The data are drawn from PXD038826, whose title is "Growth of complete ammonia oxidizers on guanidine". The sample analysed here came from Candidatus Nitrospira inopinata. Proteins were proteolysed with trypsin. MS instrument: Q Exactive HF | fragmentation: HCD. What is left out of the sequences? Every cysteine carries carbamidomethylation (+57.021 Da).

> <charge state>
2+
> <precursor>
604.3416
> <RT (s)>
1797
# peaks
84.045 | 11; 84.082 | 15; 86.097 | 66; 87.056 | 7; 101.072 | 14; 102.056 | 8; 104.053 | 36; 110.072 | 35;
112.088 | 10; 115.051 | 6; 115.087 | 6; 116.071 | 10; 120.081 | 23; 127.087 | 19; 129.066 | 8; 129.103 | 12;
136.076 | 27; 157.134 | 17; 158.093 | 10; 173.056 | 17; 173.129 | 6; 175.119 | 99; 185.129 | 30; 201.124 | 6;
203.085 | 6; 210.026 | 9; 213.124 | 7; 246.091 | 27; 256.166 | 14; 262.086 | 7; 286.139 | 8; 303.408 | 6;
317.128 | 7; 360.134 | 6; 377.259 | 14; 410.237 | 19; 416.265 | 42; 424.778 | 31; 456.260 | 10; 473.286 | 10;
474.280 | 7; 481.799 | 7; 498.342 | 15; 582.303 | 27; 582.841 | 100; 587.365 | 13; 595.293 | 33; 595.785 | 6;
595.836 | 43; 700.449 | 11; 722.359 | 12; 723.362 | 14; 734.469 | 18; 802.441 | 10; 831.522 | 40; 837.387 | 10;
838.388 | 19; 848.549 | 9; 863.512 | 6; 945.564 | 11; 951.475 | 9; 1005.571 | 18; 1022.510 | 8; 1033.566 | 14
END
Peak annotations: y1 = 175.119 | immonium L/I = 86.097 | y7-17^2 = 416.265 | y7-17 = 831.522 | immonium M = 104.053 | y7^2 = 424.778 | b2 = 246.091 | y6-17 = 734.469 | a9 = 1005.571 | y4 = 498.342 | b9 = 1033.566 | y8-17 = 945.564 | immonium R-17 = 112.088 | y1-17 = 158.093 | y8-17^2 = 473.286 | y7 = 848.549 | y8^2 = 481.799 | a1 = 87.056 | b3 = 360.134 | b1 = 115.051
Peptide matches:
1) [Carbamyl]-AMNPPRPLIR (prob. 0.80)
Neutral mass: 1206.669 Da